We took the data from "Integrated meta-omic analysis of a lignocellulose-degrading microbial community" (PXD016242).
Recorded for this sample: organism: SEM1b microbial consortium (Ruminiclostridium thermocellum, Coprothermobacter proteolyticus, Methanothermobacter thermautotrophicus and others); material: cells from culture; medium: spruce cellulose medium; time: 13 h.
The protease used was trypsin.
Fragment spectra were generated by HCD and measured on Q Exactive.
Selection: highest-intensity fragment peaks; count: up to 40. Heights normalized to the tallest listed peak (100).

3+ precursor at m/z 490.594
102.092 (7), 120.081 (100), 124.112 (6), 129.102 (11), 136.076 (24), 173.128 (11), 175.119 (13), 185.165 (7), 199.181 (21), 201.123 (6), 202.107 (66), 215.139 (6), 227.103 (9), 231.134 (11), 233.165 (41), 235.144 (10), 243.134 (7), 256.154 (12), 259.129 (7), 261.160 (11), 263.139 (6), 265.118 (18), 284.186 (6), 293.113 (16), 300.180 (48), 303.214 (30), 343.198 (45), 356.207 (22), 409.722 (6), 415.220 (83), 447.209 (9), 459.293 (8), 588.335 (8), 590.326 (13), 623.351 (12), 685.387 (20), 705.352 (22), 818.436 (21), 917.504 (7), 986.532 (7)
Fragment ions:
* 175.119 = y1
* 303.214 = y2
* 590.326 = y5
* 705.352 = y6
* 818.436 = y7
* 409.722 = y7²⁺
* 917.504 = y8
* 261.160 = b2
* 233.165 = a2
* 120.081 = F immonium
* 136.076 = Y immonium
Likeliest peptide: FLEYVIDATDKR (99%)
Molecular formula: C67H104N16O21
Theoretical neutral mass: 1468.7562 Da
Explained intensity: 36%
Cleavages seen: 7 of 11
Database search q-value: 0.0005
Protein match: Lipoprotein (Cthe_1834, A3DGH6)
Species: Acetivibrio thermocellus
Precursor neutral mass: 1468.760 Da
Order taken from the database: F1-L2, E3-Y4, A8-D10